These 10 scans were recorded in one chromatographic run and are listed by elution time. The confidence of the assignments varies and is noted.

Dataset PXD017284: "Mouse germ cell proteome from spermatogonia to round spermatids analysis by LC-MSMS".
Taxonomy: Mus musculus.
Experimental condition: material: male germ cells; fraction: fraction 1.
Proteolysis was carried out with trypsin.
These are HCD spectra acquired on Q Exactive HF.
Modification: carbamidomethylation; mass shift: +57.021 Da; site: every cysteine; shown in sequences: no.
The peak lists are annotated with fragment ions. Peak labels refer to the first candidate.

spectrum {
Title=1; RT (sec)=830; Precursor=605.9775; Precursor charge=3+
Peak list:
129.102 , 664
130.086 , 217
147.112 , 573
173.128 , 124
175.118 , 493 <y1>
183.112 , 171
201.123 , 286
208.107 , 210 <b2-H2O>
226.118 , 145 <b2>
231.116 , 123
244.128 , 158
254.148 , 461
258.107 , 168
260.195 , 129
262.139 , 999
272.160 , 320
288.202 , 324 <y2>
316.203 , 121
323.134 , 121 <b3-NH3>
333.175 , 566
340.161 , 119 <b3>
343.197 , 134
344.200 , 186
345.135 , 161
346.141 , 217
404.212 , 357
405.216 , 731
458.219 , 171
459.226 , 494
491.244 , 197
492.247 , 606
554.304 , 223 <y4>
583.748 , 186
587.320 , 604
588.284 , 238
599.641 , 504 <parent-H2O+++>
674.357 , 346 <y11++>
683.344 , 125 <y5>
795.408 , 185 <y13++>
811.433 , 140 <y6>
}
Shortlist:
#1 QPNQPRPADKEHELR with an M+1 precursor [99%]

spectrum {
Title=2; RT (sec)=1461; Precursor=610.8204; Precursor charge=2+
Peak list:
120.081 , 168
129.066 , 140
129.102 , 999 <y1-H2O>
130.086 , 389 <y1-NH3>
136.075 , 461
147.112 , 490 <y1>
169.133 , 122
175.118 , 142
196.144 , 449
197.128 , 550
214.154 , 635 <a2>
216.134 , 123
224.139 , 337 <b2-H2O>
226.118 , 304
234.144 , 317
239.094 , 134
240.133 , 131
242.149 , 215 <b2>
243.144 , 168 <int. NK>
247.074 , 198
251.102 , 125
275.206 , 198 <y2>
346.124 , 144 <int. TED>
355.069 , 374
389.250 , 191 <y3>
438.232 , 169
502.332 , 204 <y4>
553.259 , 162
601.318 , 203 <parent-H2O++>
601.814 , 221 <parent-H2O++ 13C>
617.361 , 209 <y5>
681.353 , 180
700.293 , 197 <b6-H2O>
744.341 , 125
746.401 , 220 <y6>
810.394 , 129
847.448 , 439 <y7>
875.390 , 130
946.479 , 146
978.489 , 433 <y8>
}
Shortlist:
#1 QLMTEDLNKK with an M+1 precursor [99%]

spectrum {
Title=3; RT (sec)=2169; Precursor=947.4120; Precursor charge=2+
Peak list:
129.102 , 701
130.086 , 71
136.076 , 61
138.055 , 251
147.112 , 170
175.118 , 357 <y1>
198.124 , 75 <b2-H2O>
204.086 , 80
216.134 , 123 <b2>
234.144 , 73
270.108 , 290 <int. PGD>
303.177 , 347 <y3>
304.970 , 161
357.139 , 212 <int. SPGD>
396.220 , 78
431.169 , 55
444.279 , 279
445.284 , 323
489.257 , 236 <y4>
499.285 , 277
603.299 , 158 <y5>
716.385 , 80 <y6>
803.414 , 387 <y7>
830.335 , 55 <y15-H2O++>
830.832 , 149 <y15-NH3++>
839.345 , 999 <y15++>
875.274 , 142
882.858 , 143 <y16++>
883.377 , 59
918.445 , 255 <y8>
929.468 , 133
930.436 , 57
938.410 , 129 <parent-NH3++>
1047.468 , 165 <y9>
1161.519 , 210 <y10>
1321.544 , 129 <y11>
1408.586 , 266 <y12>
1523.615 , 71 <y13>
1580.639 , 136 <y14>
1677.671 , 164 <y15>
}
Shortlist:
#1 KSPGDSCNEDSLNWGAR with an M+1 precursor [99%]

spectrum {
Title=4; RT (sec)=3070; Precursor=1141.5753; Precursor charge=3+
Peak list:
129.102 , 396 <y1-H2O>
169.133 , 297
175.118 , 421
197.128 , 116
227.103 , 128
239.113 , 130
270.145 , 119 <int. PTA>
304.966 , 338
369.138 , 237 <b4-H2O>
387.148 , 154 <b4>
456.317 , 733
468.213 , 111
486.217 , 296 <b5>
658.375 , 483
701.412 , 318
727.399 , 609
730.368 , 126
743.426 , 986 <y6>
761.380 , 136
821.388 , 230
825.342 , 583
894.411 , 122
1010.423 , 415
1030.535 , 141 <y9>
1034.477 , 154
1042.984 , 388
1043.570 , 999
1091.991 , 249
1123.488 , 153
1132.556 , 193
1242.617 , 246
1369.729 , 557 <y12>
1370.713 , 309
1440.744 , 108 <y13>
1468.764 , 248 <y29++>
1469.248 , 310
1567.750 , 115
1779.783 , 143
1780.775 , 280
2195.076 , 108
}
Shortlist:
#1 SDSPVPTAPTSSGPKPSTTSVAPELATDPELEKK with an M+1 precursor [60%]
#2 other [40%]

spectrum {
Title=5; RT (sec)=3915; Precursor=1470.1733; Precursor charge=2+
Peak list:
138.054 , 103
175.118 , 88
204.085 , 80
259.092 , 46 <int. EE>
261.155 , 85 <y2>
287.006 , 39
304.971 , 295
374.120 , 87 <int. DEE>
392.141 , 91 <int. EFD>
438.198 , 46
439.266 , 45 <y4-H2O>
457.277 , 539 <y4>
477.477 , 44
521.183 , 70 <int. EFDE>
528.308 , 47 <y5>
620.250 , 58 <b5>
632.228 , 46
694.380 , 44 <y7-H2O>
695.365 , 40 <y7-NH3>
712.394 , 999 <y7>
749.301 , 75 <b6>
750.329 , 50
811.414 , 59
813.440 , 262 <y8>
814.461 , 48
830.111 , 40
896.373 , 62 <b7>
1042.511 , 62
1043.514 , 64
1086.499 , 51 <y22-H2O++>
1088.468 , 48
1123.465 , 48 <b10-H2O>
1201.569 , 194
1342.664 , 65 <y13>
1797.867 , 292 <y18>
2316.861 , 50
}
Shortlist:
#1 VEFDEEFSGTPAEGTGEETLTPSAPVNK with an M+1 precursor [90%]

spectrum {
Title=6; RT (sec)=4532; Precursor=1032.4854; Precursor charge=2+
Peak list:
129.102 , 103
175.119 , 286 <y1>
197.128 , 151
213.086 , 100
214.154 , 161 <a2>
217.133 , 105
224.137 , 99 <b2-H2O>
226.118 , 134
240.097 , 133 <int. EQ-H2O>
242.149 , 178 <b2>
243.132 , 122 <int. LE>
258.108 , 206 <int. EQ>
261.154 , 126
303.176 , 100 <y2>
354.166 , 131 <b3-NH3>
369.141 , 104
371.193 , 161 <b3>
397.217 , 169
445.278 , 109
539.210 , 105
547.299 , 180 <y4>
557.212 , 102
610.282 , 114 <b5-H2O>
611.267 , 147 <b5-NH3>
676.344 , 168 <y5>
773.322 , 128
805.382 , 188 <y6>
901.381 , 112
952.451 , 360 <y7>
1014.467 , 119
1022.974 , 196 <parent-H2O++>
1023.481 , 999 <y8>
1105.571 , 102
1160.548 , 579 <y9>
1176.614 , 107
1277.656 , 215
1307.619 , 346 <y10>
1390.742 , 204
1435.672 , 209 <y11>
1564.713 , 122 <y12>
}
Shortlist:
#1 QLEQEQFHAFEEMIQR with an M+1 precursor [99%]

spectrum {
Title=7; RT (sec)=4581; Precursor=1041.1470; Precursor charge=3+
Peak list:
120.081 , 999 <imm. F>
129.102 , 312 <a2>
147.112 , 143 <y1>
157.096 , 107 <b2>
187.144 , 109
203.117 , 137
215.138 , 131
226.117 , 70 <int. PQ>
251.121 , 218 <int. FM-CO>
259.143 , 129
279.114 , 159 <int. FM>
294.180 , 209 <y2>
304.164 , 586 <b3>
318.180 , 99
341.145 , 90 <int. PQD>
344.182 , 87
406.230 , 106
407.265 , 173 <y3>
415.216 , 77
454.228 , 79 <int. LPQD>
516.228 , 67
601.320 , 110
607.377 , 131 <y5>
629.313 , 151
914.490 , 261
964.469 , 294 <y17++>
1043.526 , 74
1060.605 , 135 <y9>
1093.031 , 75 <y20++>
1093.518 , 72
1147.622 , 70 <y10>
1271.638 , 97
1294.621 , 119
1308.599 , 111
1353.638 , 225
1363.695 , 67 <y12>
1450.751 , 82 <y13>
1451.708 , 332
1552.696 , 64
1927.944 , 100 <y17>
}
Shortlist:
#1 GVFMAGEEDGSLPQDHSSESPQLDTVLFK with an M+1 precursor [90%]

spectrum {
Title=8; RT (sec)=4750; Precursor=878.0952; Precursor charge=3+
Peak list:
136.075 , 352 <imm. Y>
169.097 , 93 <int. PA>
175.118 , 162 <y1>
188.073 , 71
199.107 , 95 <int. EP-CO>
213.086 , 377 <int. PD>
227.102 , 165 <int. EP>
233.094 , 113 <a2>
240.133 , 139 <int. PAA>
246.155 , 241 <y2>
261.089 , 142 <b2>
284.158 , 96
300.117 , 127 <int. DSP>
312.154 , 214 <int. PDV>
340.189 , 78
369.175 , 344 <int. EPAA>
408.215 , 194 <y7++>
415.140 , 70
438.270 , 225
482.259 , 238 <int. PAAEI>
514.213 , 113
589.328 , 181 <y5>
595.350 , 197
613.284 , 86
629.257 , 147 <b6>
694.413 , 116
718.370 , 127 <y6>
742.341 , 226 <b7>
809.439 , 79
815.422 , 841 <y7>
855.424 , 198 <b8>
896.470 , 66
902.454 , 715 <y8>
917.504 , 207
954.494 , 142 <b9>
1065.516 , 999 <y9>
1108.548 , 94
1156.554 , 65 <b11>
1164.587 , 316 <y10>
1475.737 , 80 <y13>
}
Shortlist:
#1 MEPAAEILVDSPDVVYSPETIEAR with an M+1 precursor [99%]

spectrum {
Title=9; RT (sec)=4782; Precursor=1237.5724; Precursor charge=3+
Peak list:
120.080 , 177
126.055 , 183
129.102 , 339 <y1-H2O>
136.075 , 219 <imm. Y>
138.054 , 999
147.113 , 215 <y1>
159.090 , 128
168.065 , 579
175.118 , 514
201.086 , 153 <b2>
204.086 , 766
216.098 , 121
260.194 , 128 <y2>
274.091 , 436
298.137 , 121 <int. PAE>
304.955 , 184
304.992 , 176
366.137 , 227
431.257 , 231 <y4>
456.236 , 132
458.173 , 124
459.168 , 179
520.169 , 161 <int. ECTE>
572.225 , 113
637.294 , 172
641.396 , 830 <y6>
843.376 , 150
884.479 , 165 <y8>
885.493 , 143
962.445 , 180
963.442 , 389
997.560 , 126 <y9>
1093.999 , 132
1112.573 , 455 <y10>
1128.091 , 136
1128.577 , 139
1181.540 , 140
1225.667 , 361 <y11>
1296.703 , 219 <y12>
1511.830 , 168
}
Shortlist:
#1 AECTEESIVEQTYTPAECVSQAIDINEPIGNLK with an M+2 precursor [60%]
#2 AECTEESIVEQ[+0.9840]TYTPAECVSQAIDINEPIGNLK with an M+1 precursor [15%]
#3 AECTEESIVEQTYTPAECVSQ[+0.9840]AIDINEPIGNLK with an M+1 precursor [10%]
The extra dalton could be deamidation or an isotope peak.

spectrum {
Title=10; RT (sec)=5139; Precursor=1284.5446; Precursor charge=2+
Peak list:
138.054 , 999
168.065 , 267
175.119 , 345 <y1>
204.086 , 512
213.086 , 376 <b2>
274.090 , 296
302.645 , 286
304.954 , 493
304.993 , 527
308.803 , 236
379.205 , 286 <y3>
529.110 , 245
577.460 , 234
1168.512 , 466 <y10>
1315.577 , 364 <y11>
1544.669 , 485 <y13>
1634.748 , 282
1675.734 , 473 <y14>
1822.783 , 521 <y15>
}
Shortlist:
#1 DPDTSTQFMTQFDEELSSEFGR with an M+1 precursor [90%]